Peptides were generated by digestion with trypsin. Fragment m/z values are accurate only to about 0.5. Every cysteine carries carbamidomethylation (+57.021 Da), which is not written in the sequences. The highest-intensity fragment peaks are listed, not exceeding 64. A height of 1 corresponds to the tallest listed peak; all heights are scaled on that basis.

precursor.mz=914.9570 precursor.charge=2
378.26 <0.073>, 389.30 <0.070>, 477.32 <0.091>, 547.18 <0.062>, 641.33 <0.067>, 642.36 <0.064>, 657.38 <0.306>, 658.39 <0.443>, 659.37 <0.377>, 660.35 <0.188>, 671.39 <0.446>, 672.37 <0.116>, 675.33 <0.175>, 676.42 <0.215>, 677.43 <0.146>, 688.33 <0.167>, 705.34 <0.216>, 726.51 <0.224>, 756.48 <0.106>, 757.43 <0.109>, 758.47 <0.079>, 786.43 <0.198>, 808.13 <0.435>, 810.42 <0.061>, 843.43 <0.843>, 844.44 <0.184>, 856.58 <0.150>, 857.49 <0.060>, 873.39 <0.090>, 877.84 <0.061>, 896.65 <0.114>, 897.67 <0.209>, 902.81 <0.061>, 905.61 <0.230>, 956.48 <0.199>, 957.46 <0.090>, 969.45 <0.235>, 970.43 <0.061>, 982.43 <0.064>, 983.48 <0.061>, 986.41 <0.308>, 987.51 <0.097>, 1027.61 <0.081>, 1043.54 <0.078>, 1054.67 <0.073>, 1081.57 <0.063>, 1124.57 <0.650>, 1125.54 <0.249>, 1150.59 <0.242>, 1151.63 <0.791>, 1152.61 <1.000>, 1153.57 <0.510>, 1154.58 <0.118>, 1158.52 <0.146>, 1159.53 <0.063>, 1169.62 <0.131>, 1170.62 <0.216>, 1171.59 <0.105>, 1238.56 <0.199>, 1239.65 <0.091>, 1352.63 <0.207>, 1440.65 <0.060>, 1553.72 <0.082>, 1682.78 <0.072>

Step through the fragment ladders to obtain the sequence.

A precursor at m/z 914.9570 with charge 2+ means a neutral mass of 1827.899 Da.

y series, read from the C-terminus, starting from water plus a proton (19.018):
y(n) 389.30: +370.28 = an open gap
y(n) 671.39: +282.09 = an open gap
y(n) 786.43: +115.04 = D
y(n) 843.43: +57.00 = G
y(n) 956.48: +113.05 = L/I
y(n) 1027.61: +71.13 = A
y(n) 1124.57: +96.96 = P
y(n) 1352.63: +228.06 = a gap (could be D + L/I, or E + V, or M + P, or N + N, in either order)
Difference between MH+ and the last y ion: 476.28 = an open gap

The b-ion series, read from the N-terminus, with a start of 1.007 (one proton):
b(n) 378.26: +377.25 = an open gap
b(n) 477.32: +99.06 = V
b(n) 705.34: +228.02 = a gap (could be D + L/I, or E + V, or M + P, or N + N, in either order)
b(n) 873.39: +168.05 = a gap (could be A + P, in either order)
b(n) 986.41: +113.02 = L/I
b(n) 1043.54: +57.13 = G
b(n) 1158.52: +114.98 = D
b(n) 1440.65: +282.13 = an open gap
b(n) 1553.72: +113.07 = L/I
b(n) 1682.78: +129.06 = E
The whole peptide (MH+ - H2O) lies 128.12 above the last b ion, matching K/Q

Combined: [gap 377.25]V[gap 228.02]PALGD[gap 282.13]LE(K/Q). These steps give only the mass of each gap. Any L could be I.

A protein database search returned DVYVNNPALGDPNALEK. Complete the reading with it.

377.25 Da is DVY, whose residues add up to 377.159.
228.02 Da is NN, whose residues add up to 228.086.
282.13 Da is PNA, whose residues add up to 282.133.
Calculated mass 1827.900 Da; observed 1827.899 Da.

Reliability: 0.99
Explained peaks:
843.43: y8
1124.57: y11
671.39: y6
808.13: y15^2
986.41: b9
1125.54: y11 isotope
969.45: b9-17
726.51: y14^2
705.34: b6
1352.63: y13
956.48: y9
1238.56: y12 or b12-17
786.43: y7
844.44: y8 isotope
688.33: b6-17
1158.52: b11
672.37: y6 isotope
987.51: b9 isotope
477.32: b4
873.39: b8
957.46: y9 isotope
1553.72: b15
1027.61: y10
1043.54: b10
378.26: b3
1682.78: b16
389.30: y3
1159.53: b11 isotope
970.43: b9-17 isotope
1440.65: b14